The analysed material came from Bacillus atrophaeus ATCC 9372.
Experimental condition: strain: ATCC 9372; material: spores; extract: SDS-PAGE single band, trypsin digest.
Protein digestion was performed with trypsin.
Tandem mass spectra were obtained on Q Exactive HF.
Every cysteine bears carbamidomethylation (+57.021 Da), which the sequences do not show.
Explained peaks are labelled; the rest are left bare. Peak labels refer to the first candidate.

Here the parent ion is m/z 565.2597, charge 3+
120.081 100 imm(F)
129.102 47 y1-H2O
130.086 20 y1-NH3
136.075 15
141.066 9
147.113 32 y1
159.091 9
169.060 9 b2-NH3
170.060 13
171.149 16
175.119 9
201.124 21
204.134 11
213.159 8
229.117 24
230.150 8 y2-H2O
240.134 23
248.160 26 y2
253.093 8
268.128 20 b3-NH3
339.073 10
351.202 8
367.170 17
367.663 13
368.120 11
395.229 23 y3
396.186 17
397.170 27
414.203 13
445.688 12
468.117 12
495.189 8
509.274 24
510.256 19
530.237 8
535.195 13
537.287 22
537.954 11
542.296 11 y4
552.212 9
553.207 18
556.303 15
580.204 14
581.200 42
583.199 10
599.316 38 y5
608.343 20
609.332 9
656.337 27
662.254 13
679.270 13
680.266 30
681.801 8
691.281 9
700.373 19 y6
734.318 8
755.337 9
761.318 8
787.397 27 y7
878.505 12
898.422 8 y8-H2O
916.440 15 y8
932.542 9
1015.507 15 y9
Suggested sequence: QGVEIVVESTGFFTK, carrying an iron(III) ion in place of three protons (+52.911 Da) at an undetermined site
Assignment confidence: 0.90
Other possibilities: none
Protein: Glyceraldehyde-3-phosphate dehydrogenase (BATR1942_14955, A0ABM5M1G9) | Protein positions: 88-102 | Protein's organism: Bacillus atrophaeus | Neutral mass: 1692.757 Da